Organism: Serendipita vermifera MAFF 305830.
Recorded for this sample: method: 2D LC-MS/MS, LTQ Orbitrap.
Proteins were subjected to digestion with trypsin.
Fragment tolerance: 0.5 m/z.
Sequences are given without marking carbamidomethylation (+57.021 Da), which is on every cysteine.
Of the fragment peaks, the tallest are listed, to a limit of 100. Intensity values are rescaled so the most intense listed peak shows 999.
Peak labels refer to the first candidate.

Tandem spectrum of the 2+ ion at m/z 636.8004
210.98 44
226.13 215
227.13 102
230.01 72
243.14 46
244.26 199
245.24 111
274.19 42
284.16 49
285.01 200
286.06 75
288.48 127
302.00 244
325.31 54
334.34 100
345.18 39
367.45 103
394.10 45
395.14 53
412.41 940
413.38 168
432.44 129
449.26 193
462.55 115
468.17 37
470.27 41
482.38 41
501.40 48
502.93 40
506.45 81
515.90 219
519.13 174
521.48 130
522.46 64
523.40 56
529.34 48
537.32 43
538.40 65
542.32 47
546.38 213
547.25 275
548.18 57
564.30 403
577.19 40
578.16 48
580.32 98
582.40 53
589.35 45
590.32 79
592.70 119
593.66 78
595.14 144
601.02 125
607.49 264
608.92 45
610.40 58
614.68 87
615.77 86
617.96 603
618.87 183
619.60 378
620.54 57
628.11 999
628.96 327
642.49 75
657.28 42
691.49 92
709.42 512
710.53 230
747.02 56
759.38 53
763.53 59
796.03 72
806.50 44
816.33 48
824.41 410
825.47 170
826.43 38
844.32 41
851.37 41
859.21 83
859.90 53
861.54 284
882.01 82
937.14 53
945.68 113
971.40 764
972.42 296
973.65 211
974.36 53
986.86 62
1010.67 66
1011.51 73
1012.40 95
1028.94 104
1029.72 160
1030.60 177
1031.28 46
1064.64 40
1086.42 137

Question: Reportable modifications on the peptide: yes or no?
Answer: Nope.

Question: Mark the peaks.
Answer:
y(2)	244.26
y(4)	412.41
y(7)	709.42
y(8)	824.41
y(9)	971.40
y(10)	1086.42
b(2)	302.00
b(3)	449.26
b(4)	564.30
b(7)	861.54
y(2)-H2O	226.13
y(7)-H2O	691.49
y(8)-H2O	806.50
b(2)-H2O	284.16
b(4)-H2O	546.38
b(9)-H2O	1011.51
a(2)	274.19
precursor-H2O++	628.11
y(4) M+1	413.38
y(7) M+1	710.53
y(8) M+1	825.47
y(9) M+1	972.42

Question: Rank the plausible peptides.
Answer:
#1 WDFDAPEPAPK (prob. 99%)

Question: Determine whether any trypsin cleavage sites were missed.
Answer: Missed sites: 0.

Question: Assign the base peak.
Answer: What appears at m/z 628.11 is precursor-H2O++, namely the whole peptide after loss of water.

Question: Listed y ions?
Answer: y2, y4, y7, y8, y9 and y10.